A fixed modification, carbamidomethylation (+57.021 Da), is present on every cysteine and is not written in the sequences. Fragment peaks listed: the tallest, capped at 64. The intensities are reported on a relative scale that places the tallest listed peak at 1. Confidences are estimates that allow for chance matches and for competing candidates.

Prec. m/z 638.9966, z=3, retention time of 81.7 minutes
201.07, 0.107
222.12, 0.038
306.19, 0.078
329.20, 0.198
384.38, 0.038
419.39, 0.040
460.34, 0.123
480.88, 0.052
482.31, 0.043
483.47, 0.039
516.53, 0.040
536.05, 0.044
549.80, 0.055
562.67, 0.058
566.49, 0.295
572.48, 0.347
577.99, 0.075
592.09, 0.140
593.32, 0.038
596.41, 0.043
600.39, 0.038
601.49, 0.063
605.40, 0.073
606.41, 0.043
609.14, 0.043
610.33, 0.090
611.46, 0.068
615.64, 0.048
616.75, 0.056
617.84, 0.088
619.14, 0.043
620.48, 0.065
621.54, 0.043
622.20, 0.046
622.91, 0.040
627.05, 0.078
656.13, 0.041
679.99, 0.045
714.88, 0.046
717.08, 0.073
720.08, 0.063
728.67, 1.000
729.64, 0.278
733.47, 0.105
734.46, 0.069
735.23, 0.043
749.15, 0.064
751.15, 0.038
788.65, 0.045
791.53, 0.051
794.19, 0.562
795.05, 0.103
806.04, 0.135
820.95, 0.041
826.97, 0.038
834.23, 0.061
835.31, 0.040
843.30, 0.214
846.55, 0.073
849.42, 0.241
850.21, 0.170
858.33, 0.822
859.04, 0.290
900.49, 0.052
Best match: AEQMPYVHLLQWLMR
Probability: 0.99
Alternatives: none found
Elemental formula: C88H135N23O21S2; Theoretical neutral mass: 1913.9644 Da; Protein: Methyltransferase domain-containing protein (Tb10.70.5080, Q38BY6); Residues: 240-254; Precursor neutral mass: 1913.968 Da
Peaks accounted for: 201.07 [b2]; 306.19 [y2]; 329.20 [b3]; 419.39 [y3]; 460.34 [b4]; 572.48 [y13 3+]; 592.09 [b10 2+]; 605.40 [y4]; 679.99 [y10 2+]; 728.67 [y11 2+]; 733.47 [y5]; 794.19 [y12 2+]; 846.55 [y6]; 858.33 [y13 2+]

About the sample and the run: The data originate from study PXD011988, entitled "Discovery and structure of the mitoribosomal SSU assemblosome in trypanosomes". The material is from Trypanosoma brucei brucei TREU927. Conditions of this sample: strain: TREU927; material: affinity-purified mitoribosomal small subunit assembly intermediate. The proteins were cleaved with trypsin. Acquisition was done on LTQ Orbitrap Elite. Fragment m/z values are accurate only to about 0.5.